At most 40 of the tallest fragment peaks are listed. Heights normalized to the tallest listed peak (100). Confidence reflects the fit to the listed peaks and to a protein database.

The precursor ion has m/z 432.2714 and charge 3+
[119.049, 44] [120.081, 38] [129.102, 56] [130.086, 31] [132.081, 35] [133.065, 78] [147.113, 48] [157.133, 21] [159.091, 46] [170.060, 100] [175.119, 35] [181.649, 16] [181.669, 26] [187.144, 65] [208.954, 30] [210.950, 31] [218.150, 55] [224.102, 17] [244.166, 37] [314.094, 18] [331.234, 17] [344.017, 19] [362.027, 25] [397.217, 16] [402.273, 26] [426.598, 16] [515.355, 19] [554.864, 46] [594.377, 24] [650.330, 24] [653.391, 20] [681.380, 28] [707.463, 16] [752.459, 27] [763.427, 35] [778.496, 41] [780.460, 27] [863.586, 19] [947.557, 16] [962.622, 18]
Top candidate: WLRPGAVIAIAK
Confidence in the match: 0.99
Could also be: none found
Modifications: none
Chemical formula: C62H103N17O13
Share of listed intensity explained: 38%
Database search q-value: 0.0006
Protein: Possible conserved exported protein (Rv0309, O07236)
Protein positions: 207-218
Taxon: Mycobacterium tuberculosis
Measured neutral mass: 1293.792 Da
Peak identities:
147.113: y1
218.150: y2
331.234: y3
402.273: y4
515.355: y5
554.864: y11²⁺
681.380: b6
780.460: b7
129.102: y1-H2O
130.086: y1-NH3
763.427: b7-NH3
653.391: a6
752.459: a7
426.598: p-NH3³⁺
159.091: immonium W

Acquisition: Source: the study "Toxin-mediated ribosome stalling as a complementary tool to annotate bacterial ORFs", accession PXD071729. The sample was obtained from Mycobacterium tuberculosis H37Rv. Digestion protease: trypsin. For these measurements the instrument was Orbitrap Eclipse.